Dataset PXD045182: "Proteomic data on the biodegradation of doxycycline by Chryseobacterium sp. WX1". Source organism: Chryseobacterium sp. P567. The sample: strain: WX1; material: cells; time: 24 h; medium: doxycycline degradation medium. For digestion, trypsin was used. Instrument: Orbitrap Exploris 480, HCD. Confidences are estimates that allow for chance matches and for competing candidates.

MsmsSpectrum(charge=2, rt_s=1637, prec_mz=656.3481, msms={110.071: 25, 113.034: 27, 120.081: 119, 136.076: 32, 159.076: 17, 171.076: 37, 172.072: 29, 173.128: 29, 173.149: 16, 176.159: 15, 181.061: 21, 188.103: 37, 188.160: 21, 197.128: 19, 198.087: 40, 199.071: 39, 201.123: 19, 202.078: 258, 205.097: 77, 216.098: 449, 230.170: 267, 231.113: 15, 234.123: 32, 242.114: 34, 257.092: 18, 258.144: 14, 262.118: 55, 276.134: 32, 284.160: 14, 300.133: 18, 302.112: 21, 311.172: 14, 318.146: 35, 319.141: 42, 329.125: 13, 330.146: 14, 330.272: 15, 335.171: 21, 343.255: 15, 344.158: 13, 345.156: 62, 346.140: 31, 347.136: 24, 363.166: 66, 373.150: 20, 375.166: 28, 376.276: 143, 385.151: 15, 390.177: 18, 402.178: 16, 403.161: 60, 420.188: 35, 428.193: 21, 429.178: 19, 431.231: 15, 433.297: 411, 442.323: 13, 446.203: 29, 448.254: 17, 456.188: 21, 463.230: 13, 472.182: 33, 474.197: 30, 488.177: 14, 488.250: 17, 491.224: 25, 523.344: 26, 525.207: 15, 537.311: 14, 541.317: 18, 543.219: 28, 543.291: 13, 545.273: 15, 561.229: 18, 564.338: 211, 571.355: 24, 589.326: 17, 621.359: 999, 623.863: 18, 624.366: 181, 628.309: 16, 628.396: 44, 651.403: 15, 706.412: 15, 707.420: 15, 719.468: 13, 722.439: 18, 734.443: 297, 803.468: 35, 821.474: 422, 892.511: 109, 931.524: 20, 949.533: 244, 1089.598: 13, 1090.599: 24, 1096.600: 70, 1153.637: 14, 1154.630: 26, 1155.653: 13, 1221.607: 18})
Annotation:
ion	m/z
y1 +K(tmt)	376.276
y2 +G	433.297
y3 +M	564.338
y4 +G	621.359
y5 +L	734.443
y6 +S	821.474
y7 +A	892.511
y8 +G	949.533
y9 +F	1096.600
b2 +TN	216.098
b3 +F	363.166
b4 +G	420.188
b5 +A	491.224
y6-H2O	803.468
y8-H2O	931.524
b2-H2O	198.087
b2-NH3	199.071
b3-H2O	345.156
b3-NH3	346.140
b4-H2O	402.178
b4-NH3	403.161
b5-NH3	474.197
b6-NH3	561.229
a2	188.103
a3	335.171
a5	463.230
internal AS	159.076
internal SL-CO	173.128
internal SL	201.123
internal FG	205.097
internal NF-CO	234.123
internal SLG	258.144
internal NF	262.118
internal FGA	276.134
internal NFG	319.141
internal NFGA	390.177
F immonium	120.081
cleaved tag	230.170
Shortlist:
1. TNFGASLGMGK(tmt), 0.99
Modifications: a TMT 6/10/11-plex tag on K11; Chemical formula: C54[13C]4H95N14[15N]O17S; Calculated monoisotopic mass: 1310.6856 Da; Precursor mass error: -3.0 ppm; Matched intensity: 74%; Backbone bonds with an ion: 9 of 10; Measured neutral mass: 1310.682 Da